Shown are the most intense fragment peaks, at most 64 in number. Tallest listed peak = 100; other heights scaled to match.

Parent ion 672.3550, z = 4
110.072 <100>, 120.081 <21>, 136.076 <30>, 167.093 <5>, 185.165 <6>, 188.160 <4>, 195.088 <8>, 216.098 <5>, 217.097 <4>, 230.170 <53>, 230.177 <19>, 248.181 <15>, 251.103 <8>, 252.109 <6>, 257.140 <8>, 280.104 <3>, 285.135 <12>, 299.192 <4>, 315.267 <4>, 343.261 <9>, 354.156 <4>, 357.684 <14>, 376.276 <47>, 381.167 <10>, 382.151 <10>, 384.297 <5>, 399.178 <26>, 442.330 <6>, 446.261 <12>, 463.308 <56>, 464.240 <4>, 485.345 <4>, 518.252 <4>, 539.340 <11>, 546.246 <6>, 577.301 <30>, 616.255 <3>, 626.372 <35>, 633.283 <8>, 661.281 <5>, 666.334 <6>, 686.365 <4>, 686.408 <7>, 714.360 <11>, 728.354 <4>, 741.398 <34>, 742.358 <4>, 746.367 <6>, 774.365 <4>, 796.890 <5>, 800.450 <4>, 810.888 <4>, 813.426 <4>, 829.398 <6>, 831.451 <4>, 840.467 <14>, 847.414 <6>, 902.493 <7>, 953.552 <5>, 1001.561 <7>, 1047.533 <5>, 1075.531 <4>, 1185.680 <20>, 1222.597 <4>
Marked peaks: [(376.276, "y1"), (463.308, "y2"), (626.372, "y3"), (741.398, "y4"), (840.467, "y5"), (953.552, "y6"), (399.178, "b3"), (546.246, "b4"), (633.283, "b5"), (746.367, "b6"), (847.414, "b7"), (742.358, "b13^2"), (810.888, "b14^2"), (1185.680, "y8-H2O"), (381.167, "b3-H2O"), (382.151, "b3-NH3"), (616.255, "b5-NH3"), (728.354, "b6-H2O"), (829.398, "b7-H2O"), (518.252, "a4"), (167.093, "HG-CO internal"), (195.088, "HG internal"), (216.098, "NT internal"), (251.103, "YS internal"), (252.109, "NH internal"), (257.140, "HF-CO internal"), (285.135, "HF internal"), (110.072, "immonium H"), (120.081, "immonium F"), (136.076, "immonium Y"), (230.170, "cleaved tag")]
Match: FNHFSLTLNTNHGHILVDYSK(+229.16), probability 99%
Elemental formula: C120[13C]4H185N32[15N]O34
Calculated monoisotopic mass: 2685.3866 Da
Share of listed intensity explained: 70%
Backbone bonds with an ion: 13 of 20
Neutral mass: 2685.391 Da
Residues whose order the peaks leave open: F1-H3, L8-G13

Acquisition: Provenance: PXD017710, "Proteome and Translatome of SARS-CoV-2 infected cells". The sample was obtained from Homo sapiens. Sample details: run type: fraction series; material: cells; fraction: 8. The proteins were cleaved with trypsin. The fragmentation method was HCD, and the measurements were made on Q Exactive HF.